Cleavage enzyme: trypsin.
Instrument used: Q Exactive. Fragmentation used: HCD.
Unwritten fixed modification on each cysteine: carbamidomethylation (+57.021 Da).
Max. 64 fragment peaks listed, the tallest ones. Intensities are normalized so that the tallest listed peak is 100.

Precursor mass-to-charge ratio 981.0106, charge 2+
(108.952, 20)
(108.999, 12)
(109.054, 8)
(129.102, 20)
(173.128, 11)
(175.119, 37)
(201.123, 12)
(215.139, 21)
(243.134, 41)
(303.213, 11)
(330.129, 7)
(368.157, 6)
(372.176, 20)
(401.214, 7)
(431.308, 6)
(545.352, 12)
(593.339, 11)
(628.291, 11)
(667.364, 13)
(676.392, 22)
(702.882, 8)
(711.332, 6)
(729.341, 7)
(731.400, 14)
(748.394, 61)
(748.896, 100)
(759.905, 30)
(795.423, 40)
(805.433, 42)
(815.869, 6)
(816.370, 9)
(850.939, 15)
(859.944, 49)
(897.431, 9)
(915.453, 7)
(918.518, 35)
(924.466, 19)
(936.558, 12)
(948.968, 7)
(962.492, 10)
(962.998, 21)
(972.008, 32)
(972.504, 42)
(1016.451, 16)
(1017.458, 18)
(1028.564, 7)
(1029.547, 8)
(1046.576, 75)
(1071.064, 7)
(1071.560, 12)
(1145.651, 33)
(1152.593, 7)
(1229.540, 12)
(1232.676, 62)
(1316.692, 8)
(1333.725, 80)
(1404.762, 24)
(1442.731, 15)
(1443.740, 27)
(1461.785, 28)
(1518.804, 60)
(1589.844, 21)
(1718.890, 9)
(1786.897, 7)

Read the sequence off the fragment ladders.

The precursor ion (m/z 981.0106, charge 2+) has a neutral mass of 1960.007 Da.

y ladder (C-terminus first), start = water + proton (19.018):
y1 175.119: +156.101 = R
y2 303.213: +128.094 = K
y3 431.308: +128.095 = K
y4 545.352: +114.044 = N
y5 676.392: +131.040 = M
y6 805.433: +129.041 = E
y7 918.518: +113.085 = L/I
y8 1046.576: +128.058 = Q
y9 1145.651: +99.075 = V
y10 1232.676: +87.025 = S
y11 1333.725: +101.049 = T
y12 1404.762: +71.037 = A
y13 1461.785: +57.023 = G
y14 1518.804: +57.019 = G
y15 1589.844: +71.040 = A
y16 1718.890: +129.046 = E
MH+ minus the last y ion: 242.12 = maybe E + L/I, or K + N; order not shown

b ladder (N-terminus first), start = proton (1.007):
b2 243.134: +242.127 = maybe E + L/I, or K + N; order not shown
b3 372.176: +129.042 = E
b? 628.291: +256.115 = tentatively Q + Q
b? 729.341: +101.050 = T
b? 816.370: +87.029 = S
b? 1786.897: +970.527 = residues left unassigned
From the end of the b ladder to the whole peptide (MH+, less water): 156.11 = R

Result: [gap 242.127]EAGGATSVQLEMNKKR, incomplete where a mass is shown. Each L may be isoleucine.

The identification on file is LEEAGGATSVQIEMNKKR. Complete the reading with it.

242.127 Da is LE, whose residues add up to 242.127.
Total: 1960.005 Da calculated, 1960.007 Da from the precursor.

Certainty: firm
Peak annotations: 175.12 y1; 215.14 a2; 243.13 b2; 303.21 y2; 330.13 int. EEA; 372.18 b3; 431.31 y3; 545.35 y4; 628.29 b7; 667.36 y11^2; 676.39 y5; 702.88 y12^2; 711.33 b8-18; 729.34 b8; 731.40 y13^2; 759.91 y14^2; 795.42 y15^2; 805.43 y6; 816.37 b9; 850.94 y16-18^2; 859.94 y16^2; 897.43 b10-18; 918.52 y7; 924.47 y17^2; 972.01 parent-18^2; 972.50 parent-17^2; 1028.56 y8-18; 1029.55 y8-17; 1046.58 y8; 1145.65 y9; 1232.68 y10; 1316.69 y11-17; 1333.73 y11; 1404.76 y12; 1461.79 y13; 1518.80 y14; 1589.84 y15; 1718.89 y16; 1786.90 b17